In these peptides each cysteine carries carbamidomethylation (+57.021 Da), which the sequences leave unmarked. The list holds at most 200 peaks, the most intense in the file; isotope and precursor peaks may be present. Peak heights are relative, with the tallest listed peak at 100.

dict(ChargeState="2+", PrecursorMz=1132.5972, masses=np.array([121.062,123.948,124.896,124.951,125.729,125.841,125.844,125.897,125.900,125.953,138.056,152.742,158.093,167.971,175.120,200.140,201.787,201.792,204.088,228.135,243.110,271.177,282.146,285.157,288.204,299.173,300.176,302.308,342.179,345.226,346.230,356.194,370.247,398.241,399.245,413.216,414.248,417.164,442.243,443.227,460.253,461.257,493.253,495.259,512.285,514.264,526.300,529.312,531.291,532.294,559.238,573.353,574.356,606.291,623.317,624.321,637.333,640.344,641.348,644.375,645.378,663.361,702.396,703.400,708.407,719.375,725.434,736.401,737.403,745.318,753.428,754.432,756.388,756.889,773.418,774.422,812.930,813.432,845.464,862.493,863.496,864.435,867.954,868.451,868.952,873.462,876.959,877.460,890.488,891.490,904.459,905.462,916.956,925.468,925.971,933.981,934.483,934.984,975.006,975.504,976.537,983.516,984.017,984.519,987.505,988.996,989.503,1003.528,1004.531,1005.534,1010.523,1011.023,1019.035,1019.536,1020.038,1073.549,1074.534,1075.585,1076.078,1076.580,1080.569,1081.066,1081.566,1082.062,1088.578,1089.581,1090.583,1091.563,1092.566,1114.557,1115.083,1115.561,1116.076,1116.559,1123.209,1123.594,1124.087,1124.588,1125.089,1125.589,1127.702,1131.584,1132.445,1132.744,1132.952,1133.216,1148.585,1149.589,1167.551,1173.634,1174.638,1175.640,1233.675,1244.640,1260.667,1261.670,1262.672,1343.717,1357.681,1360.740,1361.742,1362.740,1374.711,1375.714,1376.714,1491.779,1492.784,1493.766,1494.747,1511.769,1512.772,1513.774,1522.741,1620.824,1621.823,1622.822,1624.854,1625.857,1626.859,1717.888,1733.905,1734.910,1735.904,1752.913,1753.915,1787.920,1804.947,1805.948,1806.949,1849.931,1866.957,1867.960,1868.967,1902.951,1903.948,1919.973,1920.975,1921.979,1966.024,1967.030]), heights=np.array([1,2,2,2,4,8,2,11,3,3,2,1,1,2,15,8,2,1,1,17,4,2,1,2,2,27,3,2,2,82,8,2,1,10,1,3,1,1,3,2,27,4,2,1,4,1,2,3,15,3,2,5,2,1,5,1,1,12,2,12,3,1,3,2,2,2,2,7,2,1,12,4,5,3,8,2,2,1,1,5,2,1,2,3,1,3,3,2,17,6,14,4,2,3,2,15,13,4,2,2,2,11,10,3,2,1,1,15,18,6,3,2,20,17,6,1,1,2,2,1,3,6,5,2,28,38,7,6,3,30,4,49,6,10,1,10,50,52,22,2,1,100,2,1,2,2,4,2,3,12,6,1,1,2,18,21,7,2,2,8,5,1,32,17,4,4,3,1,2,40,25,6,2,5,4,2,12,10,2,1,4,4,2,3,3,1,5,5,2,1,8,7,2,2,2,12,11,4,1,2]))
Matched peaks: 175.120 y1 +R, 288.204 y2 +L, 345.226 y3 +G, 460.253 y4 +N[Deamidated], 531.291 y5 +A, 644.375 y6 +I, 773.418 y7 +E, 904.459 y8 +M, 1003.528 y9 +V, 1173.634 y11 +GI, 1260.667 y12 +S, 1374.711 y13 +N, 1511.769 y14 +H, 756.388 y14^2, 1624.854 y15 +L, 812.930 y15^2, 1752.913 y16 +Q, 876.959 y16^2, 1866.957 y17 +N, 933.981 y17^2, 1966.024 y18 +V, 983.516 y18^2, 1019.035 y19^2 +A, 1075.585 y20^2 +I, 228.135 b2 +NI, 299.173 b3 +A, 398.241 b4 +V, 512.285 b5 +N, 640.344 b6 +Q, 753.428 b7 +L, 890.488 b8 +H, 1004.531 b9 +N, 1091.563 b10 +S, 1148.585 b11 +G, 1261.670 b12 +I, 1360.740 b13 +V, 1491.779 b14 +M, 1620.824 b15 +E, 1733.905 b16 +I, 1804.947 b17 +A, 1919.973 b18 +N[Deamidated], 988.996 b19^2 +G, 158.093 y1-17, 442.243 y4-18, 443.227 y4-17, 514.264 y5-17, 1357.681 y13-17, 1493.766 y14-18, 1494.747 y14-17, 867.954 y16-18^2, 868.451 y16-17^2, 1849.931 y17-17, 925.468 y17-17^2, 975.006 y18-17^2, 1010.523 y19-17^2, 282.146 b3-17, 495.259 b5-17, 623.317 b6-17, 736.401 b7-17, 873.462 b8-17, 987.505 b9-17, 1073.549 b10-18, 1074.534 b10-17, 1244.640 b12-17, 1343.717 b13-17, 1787.920 b17-17, 1902.951 b18-17, 200.140 a2, 271.177 a3, 370.247 a4, 725.434 a7, 862.493 a8, 976.537 a9, 1233.675 a12, 1123.594 parent-18^2, 1124.087 parent-17^2, 243.110 int(NQ), 285.157 int(AVN), 342.179 int(VNQ), 356.194 int(NQL), 413.216 int(AVNQ), 493.253 int(NQLH), 300.176 b3+i, 346.230 y3+i, 399.245 b4+i, 461.257 y4+i, 532.294 y5+i, 624.321 b6-17+i, 641.348 b6+i, 645.378 y6+i, 737.403 b7-17+i, 754.432 b7+i, 756.889 y14^2+i, 774.422 y7+i, 813.432 y15^2+i, 863.496 a8+i, 868.952 y16-17^2+i, 877.460 y16^2+i, 891.490 b8+i, 905.462 y8+i, 925.971 y17-17^2+i, 934.483 y17^2+i, 934.984 y17^2+2i, 975.504 y18-17^2+i, 984.017 y18^2+i, 984.519 y18^2+2i, 989.503 b19^2+i, 1005.534 b9+i, 1011.023 y19-17^2+i, 1019.536 y19^2+i, 1020.038 y19^2+2i, 1076.078 y20^2+i, 1076.580 y20^2+2i, 1092.566 b10+i, 1124.588 parent-17^2+i, 1125.089 parent-17^2+2i, 1125.589 parent-17^2+3i, 1149.589 b11+i, 1174.638 y11+i, 1175.640 y11+2i, 1262.672 b12+i, 1361.742 b13+i, 1362.740 b13+2i, 1375.714 y13+i, 1376.714 y13+2i, 1492.784 b14+i, 1512.772 y14+i, 1513.774 y14+2i, 1621.823 b15+i, 1622.822 b15+2i, 1625.857 y15+i, 1626.859 y15+2i, 1734.910 b16+i, 1735.904 b16+2i, 1753.915 y16+i, 1805.948 b17+i, 1806.949 b17+2i, 1867.960 y17+i, 1868.967 y17+2i, 1903.948 b18-17+i, 1920.975 b18+i, 1921.979 b18+2i, 1967.030 y18+i
Best candidate: NIAVNQLHNSGIVMEIAN[Deamidated]GLR, near certain
Modified residues: deamidation on N18
Precursor mass error: +2.4 ppm
Intensity explained: 73%
Bonds covered: 20 of 20
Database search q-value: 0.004
Protein match: Zona pellucida sperm-binding protein 2 (ZP2, Q9BH10)
Location: 288-308
Organism: Bos taurus
Order not fixed by the main ion series: none

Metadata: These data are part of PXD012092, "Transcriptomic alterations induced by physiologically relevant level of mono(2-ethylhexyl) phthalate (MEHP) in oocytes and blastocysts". Sample from Bos taurus. The study tests whether a physiologically relevant residual level of MEHP (20 nM) during in vitro maturation of bovine oocytes alters the oocytes and the blastocysts derived from them. The oocytes were matured with or without MEHP for 22 h, and a feasibility proteomic comparison was made on pools of 200 mature oocytes per group (control and MEHP). Pooled oocytes lysed in 8 M urea, reduced, alkylated, trypsin digested, desalted on Oasis HLB; nanoAcquity UPLC with a T3 HSS C18 column and a 155 min gradient; Q Exactive HF, DDA Top20. The sample: material: in vitro matured oocytes (pool of 200). Digested with trypsin.